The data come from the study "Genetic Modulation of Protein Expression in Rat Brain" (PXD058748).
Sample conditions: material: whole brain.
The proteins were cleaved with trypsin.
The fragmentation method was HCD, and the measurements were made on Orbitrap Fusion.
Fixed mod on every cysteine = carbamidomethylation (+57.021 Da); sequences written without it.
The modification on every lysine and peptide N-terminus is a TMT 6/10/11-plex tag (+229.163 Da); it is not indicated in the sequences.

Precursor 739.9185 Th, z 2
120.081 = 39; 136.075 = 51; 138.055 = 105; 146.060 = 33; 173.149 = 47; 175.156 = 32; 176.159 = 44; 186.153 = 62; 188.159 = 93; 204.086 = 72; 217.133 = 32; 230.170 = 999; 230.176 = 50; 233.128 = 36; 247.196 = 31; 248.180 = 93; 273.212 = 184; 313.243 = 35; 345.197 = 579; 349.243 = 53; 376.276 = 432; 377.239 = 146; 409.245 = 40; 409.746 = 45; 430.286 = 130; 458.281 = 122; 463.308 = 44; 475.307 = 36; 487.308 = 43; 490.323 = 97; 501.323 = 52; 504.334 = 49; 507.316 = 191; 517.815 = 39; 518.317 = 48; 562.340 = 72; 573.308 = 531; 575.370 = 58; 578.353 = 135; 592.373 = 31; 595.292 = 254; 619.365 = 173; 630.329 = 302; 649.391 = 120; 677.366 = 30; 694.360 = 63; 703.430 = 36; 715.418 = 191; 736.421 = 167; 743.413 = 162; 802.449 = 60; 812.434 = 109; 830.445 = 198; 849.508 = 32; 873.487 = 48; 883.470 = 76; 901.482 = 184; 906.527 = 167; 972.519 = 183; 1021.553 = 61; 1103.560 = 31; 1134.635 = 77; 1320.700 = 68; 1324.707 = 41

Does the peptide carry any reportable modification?
No, there is none to report.

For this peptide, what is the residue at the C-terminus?
Lysine, K.

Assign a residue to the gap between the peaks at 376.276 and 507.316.
Observed 131.040, residue mass 131.040, matched to methionine (M).

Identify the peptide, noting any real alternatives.
DIDGLSAAMK 0.99

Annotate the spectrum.
  376.276 y1
  507.316 y2
  578.353 y3
  649.391 y4
  736.421 y5
  849.508 y6
  906.527 y7
  1021.553 y8
  1134.635 y9
  345.197 b1
  458.281 b2
  573.308 b3
  630.329 b4
  743.413 b5
  830.445 b6
  901.482 b7
  972.519 b8
  1103.560 b9
  812.434 b6-H2O
  883.470 b7-H2O
  430.286 a2
  715.418 a5
  802.449 a6
  873.487 a7
  230.170 intact tag

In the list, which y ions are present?
y1, y2, y3, y4, y5, y6, y7, y8 and y9.

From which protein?
Mitochondrial potassium channel (Ccdc51, Q5PPN7), residues 294 to 303.

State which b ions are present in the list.
b1, b2, b3, b4, b5, b6, b7, b8 and b9.